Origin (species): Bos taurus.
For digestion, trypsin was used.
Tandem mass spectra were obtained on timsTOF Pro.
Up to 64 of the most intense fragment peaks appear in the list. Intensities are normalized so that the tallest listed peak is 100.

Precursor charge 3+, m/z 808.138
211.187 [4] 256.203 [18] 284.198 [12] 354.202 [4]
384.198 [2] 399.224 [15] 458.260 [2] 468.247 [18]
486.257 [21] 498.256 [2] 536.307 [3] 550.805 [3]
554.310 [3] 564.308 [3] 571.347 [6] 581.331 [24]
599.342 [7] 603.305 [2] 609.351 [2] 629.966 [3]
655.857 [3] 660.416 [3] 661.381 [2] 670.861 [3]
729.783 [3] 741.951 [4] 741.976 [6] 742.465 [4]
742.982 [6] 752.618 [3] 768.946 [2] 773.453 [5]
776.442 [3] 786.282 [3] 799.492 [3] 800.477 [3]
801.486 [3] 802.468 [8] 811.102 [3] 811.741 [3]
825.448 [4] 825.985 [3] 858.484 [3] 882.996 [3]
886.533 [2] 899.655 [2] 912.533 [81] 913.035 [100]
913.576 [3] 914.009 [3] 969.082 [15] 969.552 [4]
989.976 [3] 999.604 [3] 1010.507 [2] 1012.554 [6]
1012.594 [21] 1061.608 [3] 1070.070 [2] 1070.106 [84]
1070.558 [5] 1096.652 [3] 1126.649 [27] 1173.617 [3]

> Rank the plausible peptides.
[Carbamidomethyl]-LLDSLPEDTRLILLNAVALSAK [good, 85%]

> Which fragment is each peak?
  773.453 y8
  886.533 y9
  999.604 y10
  741.976 y14^2
  799.492 y15^2
  912.533 y17^2
  969.082 y18^2
  1012.594 y19^2
  1070.106 y20^2
  1126.649 y21^2
  284.198 b2
  399.224 b3
  486.257 b4
  599.342 b5
  825.448 b7
  655.857 b11^2
  768.946 b13^2
  571.347 y6-NH3
  1061.608 y20-NH3^2
  468.247 b4-H2O
  581.331 b5-H2O
  256.203 a2
  458.260 a4
  802.468 parent-NH3^3
  913.035 y17^2 iso1

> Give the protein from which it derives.
Factor XIIa inhibitor (P50448), residues 251 to 272; the same sequence is also encoded elsewhere (other genes: 1).

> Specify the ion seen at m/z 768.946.
The peak at m/z 768.946 is assigned to b13^2, which represents the first 13 residues (LLDSLPEDTRLIL), charge 2+.

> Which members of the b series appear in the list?
b2, b3, b4, b5, b7, b11 and b13.